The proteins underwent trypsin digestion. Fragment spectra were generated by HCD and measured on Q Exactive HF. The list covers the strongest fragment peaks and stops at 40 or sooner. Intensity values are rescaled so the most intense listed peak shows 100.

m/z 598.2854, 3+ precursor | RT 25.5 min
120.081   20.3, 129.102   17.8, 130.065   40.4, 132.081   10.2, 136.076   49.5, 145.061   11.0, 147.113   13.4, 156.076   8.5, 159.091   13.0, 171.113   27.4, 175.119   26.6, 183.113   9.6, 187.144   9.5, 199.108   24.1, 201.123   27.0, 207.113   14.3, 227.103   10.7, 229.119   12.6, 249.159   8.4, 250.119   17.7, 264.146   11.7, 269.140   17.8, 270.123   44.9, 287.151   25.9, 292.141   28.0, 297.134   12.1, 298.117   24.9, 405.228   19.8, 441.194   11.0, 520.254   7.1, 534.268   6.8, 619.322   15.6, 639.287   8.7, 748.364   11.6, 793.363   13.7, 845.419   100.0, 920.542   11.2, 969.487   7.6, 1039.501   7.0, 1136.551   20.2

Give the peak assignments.
m/z 175.119: y1 +R
m/z 405.228: y3 +VM
m/z 520.254: y4 +D
m/z 619.322: y5 +V
m/z 748.364: y6 +E
m/z 845.419: y7 +P
m/z 1039.501: y9 +GH
m/z 1136.551: y10 +P
m/z 297.134: b2-18
m/z 298.117: b2-17
m/z 639.287: b6-18
m/z 793.363: b8-18
m/z 287.151: a2
m/z 145.061: internal GS
m/z 171.113: internal PT-28
m/z 199.108: internal PT
m/z 201.123: internal EV-28
m/z 227.103: internal PE
m/z 229.119: internal EV
m/z 292.141: internal PGH
m/z 159.091: Imm-W

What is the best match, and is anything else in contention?
QWGSPTPGHPEVDVMR
Probability: 0.99

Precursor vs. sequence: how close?
m/z calculated: 598.2860. Resulting error: -1.0 ppm.

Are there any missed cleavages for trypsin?
Missed cleavages: none.